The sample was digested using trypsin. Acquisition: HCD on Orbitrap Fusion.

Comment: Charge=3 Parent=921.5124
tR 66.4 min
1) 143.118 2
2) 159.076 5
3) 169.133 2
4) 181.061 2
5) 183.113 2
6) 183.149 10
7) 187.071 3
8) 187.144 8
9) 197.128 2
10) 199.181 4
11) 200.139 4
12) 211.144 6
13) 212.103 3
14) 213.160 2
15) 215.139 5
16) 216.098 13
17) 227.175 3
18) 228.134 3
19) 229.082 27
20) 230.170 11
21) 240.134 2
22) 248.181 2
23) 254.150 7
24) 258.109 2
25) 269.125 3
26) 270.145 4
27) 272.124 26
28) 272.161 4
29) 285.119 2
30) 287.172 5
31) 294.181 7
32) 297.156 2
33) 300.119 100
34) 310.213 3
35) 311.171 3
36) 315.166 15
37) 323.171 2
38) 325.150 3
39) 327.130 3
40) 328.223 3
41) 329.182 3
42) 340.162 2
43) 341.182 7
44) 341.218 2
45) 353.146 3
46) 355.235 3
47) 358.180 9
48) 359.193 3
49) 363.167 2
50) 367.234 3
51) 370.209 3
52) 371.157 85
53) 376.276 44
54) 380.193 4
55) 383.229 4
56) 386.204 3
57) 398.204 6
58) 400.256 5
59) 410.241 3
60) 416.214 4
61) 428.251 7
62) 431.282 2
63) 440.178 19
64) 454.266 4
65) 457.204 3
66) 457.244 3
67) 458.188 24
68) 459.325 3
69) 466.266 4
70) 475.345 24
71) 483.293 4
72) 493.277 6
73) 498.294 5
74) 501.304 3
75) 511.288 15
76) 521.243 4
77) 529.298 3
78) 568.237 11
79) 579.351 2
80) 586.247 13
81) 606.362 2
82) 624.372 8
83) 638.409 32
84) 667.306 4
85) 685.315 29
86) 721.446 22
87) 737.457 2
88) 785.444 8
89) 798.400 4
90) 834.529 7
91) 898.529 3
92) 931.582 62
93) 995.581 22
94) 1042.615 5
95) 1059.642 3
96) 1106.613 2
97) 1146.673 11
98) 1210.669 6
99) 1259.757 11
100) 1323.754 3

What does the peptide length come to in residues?
Peptide length = 24 residues.

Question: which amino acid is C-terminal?
The residue is lysine (K).

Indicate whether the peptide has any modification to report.
Yes (acetylation on the N-terminus, oxidation on M21 and a TMT 6/10/11-plex tag on K24).

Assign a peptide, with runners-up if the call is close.
[+42.0106]-ADAASQVLLGSGLTILSQPLM[+15.9949]YVK[+229.1629], 99%

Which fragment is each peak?
159.076 = AS internal | 183.149 = PL-CO internal | 187.071 = DA internal | 187.144 = LT-CO internal | 197.128 = LT-H2O internal | 199.181 = LL-CO internal | 200.139 = QV-CO internal | 211.144 = PL internal | 213.160 = VL internal | 215.139 = LT internal | 216.098 = SQ internal | 227.175 = LL internal | 228.134 = QV internal | 229.082 = b2 | 230.170 = intact tag | 254.150 = GLT-H2O internal | 258.109 = DAA internal | 272.124 = a3 | 272.161 = GLT internal | 297.156 = SQV-H2O internal | 300.119 = b3 | 310.213 = LTI-H2O internal | 311.171 = LSQ-H2O internal | 315.166 = SQV internal | 328.223 = LTI internal | 329.182 = LSQ internal | 341.218 = QVL internal | 353.146 = b4-H2O | 358.180 = PLM[+15.9949] internal | 359.193 = SGLT internal | 371.157 = b4 | 376.276 = y1 | 386.204 = ASQV internal | 428.251 = SQVL internal | 440.178 = b5-H2O | 458.188 = b5 | 475.345 = y2 | 498.294 = y6^2 | 521.243 = PLM[+15.9949]Y internal | 568.237 = b6-H2O | 586.247 = b6 | 638.409 = y3 | 667.306 = b7-H2O | 685.315 = b7 | 721.446 = y4-CH4SO | 785.444 = y4 | 798.400 = b8 | 834.529 = y5-CH4SO | 898.529 = y5 | 931.582 = y6-CH4SO | 995.581 = y6 | 1059.642 = y7-CH4SO | 1106.613 = y7-NH3 | 1146.673 = y8-CH4SO | 1210.669 = y8 | 1259.757 = y9-CH4SO | 1323.754 = y9

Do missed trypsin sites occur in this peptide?
No.

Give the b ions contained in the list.
b2, b3, b4, b5, b6, b7 and b8.